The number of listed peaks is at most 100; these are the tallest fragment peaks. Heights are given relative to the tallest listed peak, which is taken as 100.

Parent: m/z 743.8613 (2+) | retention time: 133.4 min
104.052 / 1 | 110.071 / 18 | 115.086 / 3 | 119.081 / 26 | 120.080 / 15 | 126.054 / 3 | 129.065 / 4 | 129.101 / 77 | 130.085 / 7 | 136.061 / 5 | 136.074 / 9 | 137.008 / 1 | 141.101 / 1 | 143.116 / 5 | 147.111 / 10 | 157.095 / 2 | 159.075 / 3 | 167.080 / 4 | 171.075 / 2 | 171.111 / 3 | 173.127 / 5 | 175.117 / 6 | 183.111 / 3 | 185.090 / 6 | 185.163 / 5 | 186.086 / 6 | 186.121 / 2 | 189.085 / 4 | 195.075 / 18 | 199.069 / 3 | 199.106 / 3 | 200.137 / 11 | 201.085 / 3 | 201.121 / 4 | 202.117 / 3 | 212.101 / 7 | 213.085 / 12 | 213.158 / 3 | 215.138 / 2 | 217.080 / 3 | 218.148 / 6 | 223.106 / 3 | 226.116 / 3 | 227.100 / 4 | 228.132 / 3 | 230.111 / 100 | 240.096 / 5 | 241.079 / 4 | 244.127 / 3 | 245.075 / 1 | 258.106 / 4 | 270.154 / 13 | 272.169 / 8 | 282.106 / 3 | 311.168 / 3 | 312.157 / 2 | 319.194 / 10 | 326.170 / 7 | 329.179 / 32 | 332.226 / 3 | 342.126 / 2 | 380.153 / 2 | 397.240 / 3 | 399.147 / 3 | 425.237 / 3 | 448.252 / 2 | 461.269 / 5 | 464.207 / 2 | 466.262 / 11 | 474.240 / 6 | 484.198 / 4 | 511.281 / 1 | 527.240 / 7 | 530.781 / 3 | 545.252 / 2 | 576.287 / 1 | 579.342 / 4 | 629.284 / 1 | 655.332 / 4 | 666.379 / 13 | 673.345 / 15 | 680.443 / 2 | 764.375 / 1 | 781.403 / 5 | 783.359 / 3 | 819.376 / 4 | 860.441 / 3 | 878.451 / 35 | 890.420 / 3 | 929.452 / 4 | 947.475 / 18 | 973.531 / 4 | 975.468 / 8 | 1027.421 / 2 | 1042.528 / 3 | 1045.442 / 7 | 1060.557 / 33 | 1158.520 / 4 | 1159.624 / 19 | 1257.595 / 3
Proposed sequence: TQVLS(ph)PDSLFTAK (confidence 99%)
Calculated mass: 1485.7116 Da
Matched intensity: 62%
Bond coverage: 11 of 12
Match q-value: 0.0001
Order not shown by the fragments: T1-Q2
Interpreted peaks: 120.080 F immonium, 129.101 y1-H2O, 130.085 y1-NH3, 147.111 y1, 185.163 int VL-CO, 200.137 y2-H2O, 201.121 y2-NH3, 202.117 a2, 212.101 b2-H2O, 213.085 b2-NH3, 213.158 int VL, 218.148 y2, 228.132 int QV, 230.111 b2, 311.168 b3-H2O, 312.157 b3-NH3, 319.194 y3, 329.179 b3, 380.153 int VLS(ph), 425.237 b4-NH3, 448.252 y4-H2O, 466.262 y4, 474.240 y9-H3PO4²⁺, 511.281 b5-H3PO4, 530.781 y10-H3PO4²⁺, 579.342 y5, 666.379 y6, 764.375 y7-NH3, 781.403 y7, 860.441 y8-H2O, 878.451 y8, 947.475 y9-H3PO4, 1045.442 y9, 1060.557 y10-H3PO4, 1159.624 y11-H3PO4, 1257.595 y11

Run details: Species in the dataset: Macaca mulatta and Rattus norvegicus. The digest was prepared with trypsin. Instrument: Q Exactive.